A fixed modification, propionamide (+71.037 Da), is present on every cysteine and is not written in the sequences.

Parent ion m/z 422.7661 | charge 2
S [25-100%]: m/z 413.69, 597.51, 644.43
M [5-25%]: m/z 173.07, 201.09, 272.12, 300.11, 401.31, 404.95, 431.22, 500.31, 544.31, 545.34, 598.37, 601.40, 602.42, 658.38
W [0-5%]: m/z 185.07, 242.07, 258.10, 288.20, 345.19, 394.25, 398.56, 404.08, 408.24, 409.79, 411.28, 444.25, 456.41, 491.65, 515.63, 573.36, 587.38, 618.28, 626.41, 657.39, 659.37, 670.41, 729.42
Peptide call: SLGSVILR [high, 99%]
Calculated monoisotopic mass: 843.5178 Da
Stretches of unproven order: S1-L2
Assigned peaks: {"173.07": "a2", "201.09": "b2", "258.10": "b3", "288.20": "y2", "345.19": "b4", "401.31": "y3", "413.69": "precursor-H2O^2", "444.25": "b5", "500.31": "y4", "587.38": "y5", "626.41": "y6-H2O", "644.43": "y6", "670.41": "b7"}

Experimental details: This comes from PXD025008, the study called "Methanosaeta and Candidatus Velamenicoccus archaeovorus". Sample conditions: run type: fraction series; organism: Methanosaeta and Candidatus Velamenicoccus archaeovorus (enrichment culture); material: cells; medium: methanogenic medium with limonene as carbon source; fraction: gel slice 10. enzyme=trypsin. Which instrument and fragmentation? LTQ Orbitrap Velos and CID. MS2 resolution: low (0.5 m/z tolerance).